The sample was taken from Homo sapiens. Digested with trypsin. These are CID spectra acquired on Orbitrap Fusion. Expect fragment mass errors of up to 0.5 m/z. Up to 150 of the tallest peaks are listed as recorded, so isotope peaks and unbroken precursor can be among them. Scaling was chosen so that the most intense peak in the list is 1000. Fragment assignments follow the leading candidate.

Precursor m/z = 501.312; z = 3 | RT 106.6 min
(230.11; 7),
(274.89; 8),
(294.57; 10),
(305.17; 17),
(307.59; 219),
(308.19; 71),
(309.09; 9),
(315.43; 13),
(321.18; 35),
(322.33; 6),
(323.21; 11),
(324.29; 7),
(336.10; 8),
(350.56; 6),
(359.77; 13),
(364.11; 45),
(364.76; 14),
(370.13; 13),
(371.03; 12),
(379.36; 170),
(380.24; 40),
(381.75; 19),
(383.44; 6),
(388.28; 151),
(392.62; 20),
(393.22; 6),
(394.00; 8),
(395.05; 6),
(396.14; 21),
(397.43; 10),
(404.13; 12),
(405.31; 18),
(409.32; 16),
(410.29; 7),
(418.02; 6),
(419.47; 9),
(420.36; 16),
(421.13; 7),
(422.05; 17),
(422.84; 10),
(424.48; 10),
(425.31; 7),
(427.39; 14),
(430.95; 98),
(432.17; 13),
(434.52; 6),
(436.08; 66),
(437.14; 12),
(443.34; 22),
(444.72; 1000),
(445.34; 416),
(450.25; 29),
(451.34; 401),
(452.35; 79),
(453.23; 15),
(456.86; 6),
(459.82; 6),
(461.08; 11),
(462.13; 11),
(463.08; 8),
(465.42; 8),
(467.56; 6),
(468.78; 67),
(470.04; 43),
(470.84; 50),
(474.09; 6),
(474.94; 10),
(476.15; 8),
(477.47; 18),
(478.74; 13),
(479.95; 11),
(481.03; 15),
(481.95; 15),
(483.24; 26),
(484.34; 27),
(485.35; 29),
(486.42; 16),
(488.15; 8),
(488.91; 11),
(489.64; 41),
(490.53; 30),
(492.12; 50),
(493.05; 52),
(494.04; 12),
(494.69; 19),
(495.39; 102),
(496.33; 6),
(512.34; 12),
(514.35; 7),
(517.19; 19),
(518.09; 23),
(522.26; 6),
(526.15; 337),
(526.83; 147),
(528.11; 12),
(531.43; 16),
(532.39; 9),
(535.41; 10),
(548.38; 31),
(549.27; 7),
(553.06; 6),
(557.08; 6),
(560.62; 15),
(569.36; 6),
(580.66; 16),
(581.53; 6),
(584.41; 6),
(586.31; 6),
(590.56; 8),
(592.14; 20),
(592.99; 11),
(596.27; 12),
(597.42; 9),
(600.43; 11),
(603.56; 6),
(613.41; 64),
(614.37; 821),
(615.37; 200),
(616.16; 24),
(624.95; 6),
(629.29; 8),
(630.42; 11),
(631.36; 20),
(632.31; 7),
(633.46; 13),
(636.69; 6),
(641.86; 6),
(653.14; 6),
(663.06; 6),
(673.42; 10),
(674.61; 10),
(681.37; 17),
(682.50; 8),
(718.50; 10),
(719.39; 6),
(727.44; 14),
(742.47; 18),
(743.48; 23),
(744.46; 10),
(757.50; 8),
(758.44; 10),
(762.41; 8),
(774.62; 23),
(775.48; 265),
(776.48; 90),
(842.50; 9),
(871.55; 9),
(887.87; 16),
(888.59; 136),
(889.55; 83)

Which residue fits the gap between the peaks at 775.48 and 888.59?
The spacing of 113.11 matches leucine or isoleucine (L/I), whose residue mass is 113.08.

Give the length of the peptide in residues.
8 residues long.

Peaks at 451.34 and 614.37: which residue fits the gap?
gap=163.03; residue=tyrosine (Y); residue mass=163.06

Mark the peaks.
b5-H2O++ (379.36); b5++ (388.28); b6++ (444.72); y1 (451.34); y1 iso1 (452.35); prec-H2O+++ (495.39); b7++ (526.15); b3-H2O (613.41); y2 (614.37); y2 iso1 (615.37); b3 (631.36); b3 iso1 (632.31); b5 (775.48); b5 iso1 (776.48); b6 (888.59); b6 iso1 (889.55)

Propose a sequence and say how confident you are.
[+304.2071]-LVNSGIYK[+304.2071]
Confidence in the match: 0.99

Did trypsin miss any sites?
Missed sites: 0.